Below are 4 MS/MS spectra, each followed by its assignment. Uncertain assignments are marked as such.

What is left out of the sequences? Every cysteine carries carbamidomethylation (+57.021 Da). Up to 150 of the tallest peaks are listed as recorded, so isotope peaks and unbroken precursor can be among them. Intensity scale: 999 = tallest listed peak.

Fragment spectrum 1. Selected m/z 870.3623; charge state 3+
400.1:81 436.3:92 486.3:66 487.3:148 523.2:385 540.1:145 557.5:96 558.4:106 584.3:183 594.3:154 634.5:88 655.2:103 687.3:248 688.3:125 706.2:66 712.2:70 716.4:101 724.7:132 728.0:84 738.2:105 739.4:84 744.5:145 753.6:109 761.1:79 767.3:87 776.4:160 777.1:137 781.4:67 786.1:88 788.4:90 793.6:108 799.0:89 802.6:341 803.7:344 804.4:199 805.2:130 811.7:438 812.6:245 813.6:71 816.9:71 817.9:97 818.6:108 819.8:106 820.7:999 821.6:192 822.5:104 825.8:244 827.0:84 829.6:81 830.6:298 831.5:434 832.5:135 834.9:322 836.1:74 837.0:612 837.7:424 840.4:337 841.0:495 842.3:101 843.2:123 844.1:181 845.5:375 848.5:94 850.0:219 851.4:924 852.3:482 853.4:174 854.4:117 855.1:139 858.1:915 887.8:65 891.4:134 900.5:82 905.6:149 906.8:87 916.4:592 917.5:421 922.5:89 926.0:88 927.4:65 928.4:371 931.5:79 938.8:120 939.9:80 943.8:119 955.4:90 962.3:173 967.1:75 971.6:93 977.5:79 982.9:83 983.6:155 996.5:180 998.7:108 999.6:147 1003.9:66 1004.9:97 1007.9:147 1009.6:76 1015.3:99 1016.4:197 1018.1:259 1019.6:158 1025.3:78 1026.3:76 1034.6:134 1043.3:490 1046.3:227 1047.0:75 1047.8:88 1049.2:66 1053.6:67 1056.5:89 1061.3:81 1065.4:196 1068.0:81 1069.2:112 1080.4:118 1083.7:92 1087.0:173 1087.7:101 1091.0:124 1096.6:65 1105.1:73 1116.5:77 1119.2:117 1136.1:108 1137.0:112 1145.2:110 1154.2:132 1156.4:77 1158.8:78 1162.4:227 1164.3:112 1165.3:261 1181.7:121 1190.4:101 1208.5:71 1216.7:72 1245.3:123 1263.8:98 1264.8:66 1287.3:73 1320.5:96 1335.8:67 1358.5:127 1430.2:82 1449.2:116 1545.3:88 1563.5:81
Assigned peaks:
- 841.0: y15++
- 1043.3: b19++
- 523.2: y4
- 928.4: b8
- 834.9: b15-H2O++
- 844.1: b15++
- 1087.0: b20++
- 594.3: y5
- 905.6: y16++
- 1007.9: b18++
- 1358.5: b12
- 1245.3: b11
- 793.6: y7
- 436.3: y3
- 922.5: y8
- 1025.3: b9
- 1208.5: b22-H2O++
- 1049.2: y19++
- 927.4: b9-H3PO4
Possible sequences:
1. CSS[Phospho]PESAEPGYINTLEQAASTCR via the M+1 peak - tentative, 60%
2. CSSPES[Phospho]AEPGYINTLEQAASTCR via the M+1 peak - speculative, 15%
3. CS[Phospho]SPESAEPGYINTLEQAASTCR via the M+1 peak - speculative, 15%
Same sequence; the site is what is uncertain.
Taxon: Mus musculus; Observed mass: 2608.065 Da (M+1 peak)

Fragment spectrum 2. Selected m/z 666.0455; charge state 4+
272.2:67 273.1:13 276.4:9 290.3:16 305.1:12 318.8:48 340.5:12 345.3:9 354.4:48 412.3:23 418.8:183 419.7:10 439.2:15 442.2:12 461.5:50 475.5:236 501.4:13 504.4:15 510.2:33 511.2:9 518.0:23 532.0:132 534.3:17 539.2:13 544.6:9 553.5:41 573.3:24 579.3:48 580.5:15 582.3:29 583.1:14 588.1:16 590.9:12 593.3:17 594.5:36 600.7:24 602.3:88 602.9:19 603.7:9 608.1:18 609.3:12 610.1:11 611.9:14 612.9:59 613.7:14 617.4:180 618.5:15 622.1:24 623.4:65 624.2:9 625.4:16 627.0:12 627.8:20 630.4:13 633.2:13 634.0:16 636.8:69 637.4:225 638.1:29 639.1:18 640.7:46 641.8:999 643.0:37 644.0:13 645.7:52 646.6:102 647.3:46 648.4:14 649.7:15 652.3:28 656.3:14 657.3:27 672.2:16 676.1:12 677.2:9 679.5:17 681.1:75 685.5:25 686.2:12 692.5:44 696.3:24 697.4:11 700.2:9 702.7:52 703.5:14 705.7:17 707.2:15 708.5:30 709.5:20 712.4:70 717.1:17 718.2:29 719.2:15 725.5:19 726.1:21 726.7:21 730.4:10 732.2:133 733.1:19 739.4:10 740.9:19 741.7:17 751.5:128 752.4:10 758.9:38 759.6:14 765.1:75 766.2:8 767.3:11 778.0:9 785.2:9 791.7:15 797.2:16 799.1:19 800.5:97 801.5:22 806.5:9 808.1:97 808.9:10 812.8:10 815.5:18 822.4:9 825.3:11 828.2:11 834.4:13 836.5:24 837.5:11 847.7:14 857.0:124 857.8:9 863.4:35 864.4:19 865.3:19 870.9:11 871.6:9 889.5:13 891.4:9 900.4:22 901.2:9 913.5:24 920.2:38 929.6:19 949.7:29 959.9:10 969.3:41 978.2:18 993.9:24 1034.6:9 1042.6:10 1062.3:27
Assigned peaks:
- 641.8: precursor-H3PO4++++
- 475.5: b9++
- 418.8: b8++
- 532.0: b10++
- 751.5: y13-H3PO4++
- 857.0: y14++
- 646.6: b12++
- 800.5: y13++
- 808.1: y14-H3PO4++
- 602.3: y10++
- 681.1: b13-H3PO4++
- 272.2: y2
- 579.3: b5
- 863.4: y7
- 582.3: b11++
- 913.5: y15++
- 836.5: b8
- 696.3: y6
- 412.3: y4-H3PO4
- 864.4: y7 M+1
- 580.5: b5 M+1
- 837.5: b8 M+1
- 697.4: y6 M+1
Possible sequences:
1. ARVDHGAEIITQS[Phospho]PSRS[Phospho]SVAS[Phospho]PR - speculative, 25%
2. ARVDHGAEIITQS[Phospho]PSRSS[Phospho]VAS[Phospho]PR - speculative, 15%
3. ARVDHGAEIIT[Phospho]QSPSRS[Phospho]SVAS[Phospho]PR - speculative, 15%
4. ARVDHGAEIITQS[Phospho]PS[Phospho]RSSVAS[Phospho]PR - speculative, 15%
Same sequence; the site is what is uncertain.
Observed mass: 2660.153 Da

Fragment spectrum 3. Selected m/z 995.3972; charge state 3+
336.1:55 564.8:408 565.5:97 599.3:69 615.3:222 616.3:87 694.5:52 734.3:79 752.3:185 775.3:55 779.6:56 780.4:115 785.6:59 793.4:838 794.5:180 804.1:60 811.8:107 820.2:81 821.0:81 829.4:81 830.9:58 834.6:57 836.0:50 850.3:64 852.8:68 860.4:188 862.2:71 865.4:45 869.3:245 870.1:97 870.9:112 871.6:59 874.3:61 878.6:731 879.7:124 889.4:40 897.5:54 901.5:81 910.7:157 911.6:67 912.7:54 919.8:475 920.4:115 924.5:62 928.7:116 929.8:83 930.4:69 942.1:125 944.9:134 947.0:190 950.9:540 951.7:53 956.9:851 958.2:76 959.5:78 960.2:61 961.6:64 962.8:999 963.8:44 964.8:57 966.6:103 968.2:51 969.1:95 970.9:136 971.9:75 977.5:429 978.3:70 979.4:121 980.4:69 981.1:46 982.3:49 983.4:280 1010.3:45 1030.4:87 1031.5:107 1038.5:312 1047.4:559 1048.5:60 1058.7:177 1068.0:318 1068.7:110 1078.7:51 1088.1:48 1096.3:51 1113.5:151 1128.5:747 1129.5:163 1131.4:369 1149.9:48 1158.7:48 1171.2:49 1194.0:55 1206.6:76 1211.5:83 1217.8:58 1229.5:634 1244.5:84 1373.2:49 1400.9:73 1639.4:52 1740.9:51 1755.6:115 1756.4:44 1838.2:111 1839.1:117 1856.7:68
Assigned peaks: nothing assigned
Possible sequences: unassigned
Observed mass: 2983.170 Da

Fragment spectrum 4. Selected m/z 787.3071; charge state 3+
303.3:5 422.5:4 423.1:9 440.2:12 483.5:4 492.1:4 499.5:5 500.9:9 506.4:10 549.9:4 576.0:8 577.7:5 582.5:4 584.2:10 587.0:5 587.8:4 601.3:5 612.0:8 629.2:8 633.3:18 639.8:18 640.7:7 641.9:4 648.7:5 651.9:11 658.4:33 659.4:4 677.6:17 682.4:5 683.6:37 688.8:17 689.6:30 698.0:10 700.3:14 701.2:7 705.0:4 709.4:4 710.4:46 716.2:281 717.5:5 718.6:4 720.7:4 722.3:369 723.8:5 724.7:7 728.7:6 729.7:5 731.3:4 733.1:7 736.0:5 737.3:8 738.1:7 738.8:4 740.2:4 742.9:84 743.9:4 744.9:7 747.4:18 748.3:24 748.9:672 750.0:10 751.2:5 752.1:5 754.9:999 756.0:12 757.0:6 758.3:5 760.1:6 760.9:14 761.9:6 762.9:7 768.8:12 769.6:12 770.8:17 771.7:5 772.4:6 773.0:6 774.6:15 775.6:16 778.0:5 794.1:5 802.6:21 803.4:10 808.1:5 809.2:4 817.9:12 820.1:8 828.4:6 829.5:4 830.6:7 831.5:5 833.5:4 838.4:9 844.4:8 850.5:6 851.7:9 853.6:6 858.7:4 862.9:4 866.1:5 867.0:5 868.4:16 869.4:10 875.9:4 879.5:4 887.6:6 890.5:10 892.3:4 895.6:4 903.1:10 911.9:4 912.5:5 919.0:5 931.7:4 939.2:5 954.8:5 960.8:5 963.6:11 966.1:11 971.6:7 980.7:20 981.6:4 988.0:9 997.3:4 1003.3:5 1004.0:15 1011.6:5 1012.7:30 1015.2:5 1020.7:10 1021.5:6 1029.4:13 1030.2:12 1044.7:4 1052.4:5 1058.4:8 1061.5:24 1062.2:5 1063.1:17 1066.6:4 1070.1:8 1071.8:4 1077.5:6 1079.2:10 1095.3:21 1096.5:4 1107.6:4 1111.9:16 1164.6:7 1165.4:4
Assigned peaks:
- 754.9: precursor-H3PO4+++
- 658.4: y6
- 1012.7: y19-H3PO4++
- 1061.5: y19++
- 802.6: b15-H3PO4++
- 1095.3: b10
- 980.7: b18-H3PO4++
- 659.4: y6 M+1
Possible sequences:
1. HTFSGVAS[Phospho]VES[Phospho]SS[Phospho]GEAFHVGK - speculative, 20%
2. HTFSGVAS[Phospho]VES[Phospho]S[Phospho]SGEAFHVGK - speculative, 20%
3. HTFSGVAS[Phospho]VESS[Phospho]S[Phospho]GEAFHVGK - speculative, 15%
4. HTFS[Phospho]GVASVES[Phospho]SS[Phospho]GEAFHVGK - speculative, 10%
Same sequence; the site is what is uncertain.
Observed mass: 2358.899 Da

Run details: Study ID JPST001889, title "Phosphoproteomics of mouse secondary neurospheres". Species of origin: Mus musculus. The study asks whether chitinase-like protein 3 (CHIL3), secreted by endothelial colony-forming cells, acts as a niche factor for neural stem cells. Mouse secondary neurospheres were cultured with recombinant CHIL3 or with control medium plus FGF-2 and EGF for 3 or 7 days, and their phosphoproteomes were compared by label-free nanoLC-MS/MS. Cleavage enzyme: trypsin. Instrument for these spectra: LTQ Orbitrap. The fragment scans are low resolution (about ±0.5 m/z).